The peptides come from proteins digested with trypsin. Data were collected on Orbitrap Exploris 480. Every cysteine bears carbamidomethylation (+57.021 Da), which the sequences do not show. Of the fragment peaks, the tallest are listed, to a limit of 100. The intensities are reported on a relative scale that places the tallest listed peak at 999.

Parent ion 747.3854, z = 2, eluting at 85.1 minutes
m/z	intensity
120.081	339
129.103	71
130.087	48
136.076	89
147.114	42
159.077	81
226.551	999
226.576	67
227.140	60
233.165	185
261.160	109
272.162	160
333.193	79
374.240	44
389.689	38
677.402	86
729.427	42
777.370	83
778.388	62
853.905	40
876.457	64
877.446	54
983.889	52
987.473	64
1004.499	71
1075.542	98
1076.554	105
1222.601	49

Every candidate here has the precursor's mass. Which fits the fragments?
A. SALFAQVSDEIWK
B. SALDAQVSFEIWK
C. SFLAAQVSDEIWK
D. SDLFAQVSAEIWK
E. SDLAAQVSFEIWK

(A)

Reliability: 0.99
Annotation: 120.081 (Imm-F), 129.103 (y1-H2O), 130.087 (y1-NH3), 147.114 (y1), 159.077 (b2), 272.162 (b3), 333.193 (y2), 777.370 (y6), 876.457 (y7), 987.473 (y8-NH3), 1004.499 (y8), 1075.542 (y9), 1076.554 (y9 iso1), 1222.601 (y10)